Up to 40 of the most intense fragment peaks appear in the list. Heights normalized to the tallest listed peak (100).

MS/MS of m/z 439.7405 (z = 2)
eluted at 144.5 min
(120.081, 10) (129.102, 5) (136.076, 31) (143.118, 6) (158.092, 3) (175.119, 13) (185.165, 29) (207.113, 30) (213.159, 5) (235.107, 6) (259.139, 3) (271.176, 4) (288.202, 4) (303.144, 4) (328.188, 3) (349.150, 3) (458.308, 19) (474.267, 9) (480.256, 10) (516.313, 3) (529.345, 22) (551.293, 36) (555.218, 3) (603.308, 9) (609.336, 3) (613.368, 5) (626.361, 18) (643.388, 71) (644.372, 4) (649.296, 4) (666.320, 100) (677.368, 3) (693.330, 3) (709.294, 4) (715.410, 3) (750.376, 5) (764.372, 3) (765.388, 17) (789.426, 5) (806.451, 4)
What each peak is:
- immonium F, 120.081
- y1-NH3+, 158.092
- y1+, 175.119
- a2+, 185.165
- b2+, 213.159
- y2-NH3+, 259.139
- b3+, 328.188
- y4+, 480.256
- y5+, 551.293
- b6+, 603.308
- y6-NH3+, 649.296
- y6+, 666.320
- y7+, 765.388
What it could be: {"LVDAGFTR": "99%"}
Modified residues: none; Molecular formula: C39H63N11O12; Theoretical neutral mass: 877.4658 Da; Matched intensity: 47%; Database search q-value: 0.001

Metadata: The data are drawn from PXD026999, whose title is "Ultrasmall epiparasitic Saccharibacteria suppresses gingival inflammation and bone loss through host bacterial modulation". The sample under study is from Schaalia odontolytica. The sample: material: cell wall; medium: brain heart infusion (BHI) broth; time: 24 h growth; extract: mutanolysin-released cell wall proteins. Digestion of the proteins employed trypsin. Instrument for these spectra: Orbitrap Fusion.